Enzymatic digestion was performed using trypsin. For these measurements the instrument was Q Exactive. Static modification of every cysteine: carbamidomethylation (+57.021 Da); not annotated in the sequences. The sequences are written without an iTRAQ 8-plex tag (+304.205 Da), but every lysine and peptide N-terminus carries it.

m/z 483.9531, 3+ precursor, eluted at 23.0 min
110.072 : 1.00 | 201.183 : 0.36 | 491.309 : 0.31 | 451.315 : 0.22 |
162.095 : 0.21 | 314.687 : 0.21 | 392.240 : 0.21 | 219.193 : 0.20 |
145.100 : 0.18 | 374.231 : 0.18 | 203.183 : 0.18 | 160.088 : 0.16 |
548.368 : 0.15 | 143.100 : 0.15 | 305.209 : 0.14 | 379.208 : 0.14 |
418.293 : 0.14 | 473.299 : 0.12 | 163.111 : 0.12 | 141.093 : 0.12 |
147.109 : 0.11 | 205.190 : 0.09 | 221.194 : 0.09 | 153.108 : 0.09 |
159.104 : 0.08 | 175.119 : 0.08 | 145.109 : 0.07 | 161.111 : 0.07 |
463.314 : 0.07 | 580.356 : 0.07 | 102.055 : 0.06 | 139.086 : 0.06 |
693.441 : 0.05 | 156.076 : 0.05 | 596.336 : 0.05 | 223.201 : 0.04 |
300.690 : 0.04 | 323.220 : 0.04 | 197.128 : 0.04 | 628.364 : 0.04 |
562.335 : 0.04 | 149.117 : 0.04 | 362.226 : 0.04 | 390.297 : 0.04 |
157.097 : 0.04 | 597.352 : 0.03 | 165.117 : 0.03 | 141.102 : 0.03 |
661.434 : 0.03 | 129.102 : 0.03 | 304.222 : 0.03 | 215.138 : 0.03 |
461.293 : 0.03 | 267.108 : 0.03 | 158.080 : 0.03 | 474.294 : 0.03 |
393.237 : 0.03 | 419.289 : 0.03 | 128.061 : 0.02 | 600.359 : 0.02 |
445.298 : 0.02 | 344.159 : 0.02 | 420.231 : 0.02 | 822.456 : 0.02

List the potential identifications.
SVHELEK
Posterior probability: 99%

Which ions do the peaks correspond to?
[(102.055, "immonium E"), (110.072, "immonium H"), (305.209, "cleaved tag"), (314.687, "b3++"), (379.208, "b4++"), (392.240, "b1"), (451.315, "y1"), (463.314, "a2"), (473.299, "b2-H2O"), (491.309, "b2"), (580.356, "y2"), (628.364, "b3"), (693.441, "y3")]

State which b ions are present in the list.
b1, b2, b3 and b4.

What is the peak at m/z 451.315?
The annotation at m/z 451.315 is y1, which stands for the last residue (K), charge 1+.

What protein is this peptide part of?
Myosin-9 (MYH9, P35579), residues 1519 to 1525.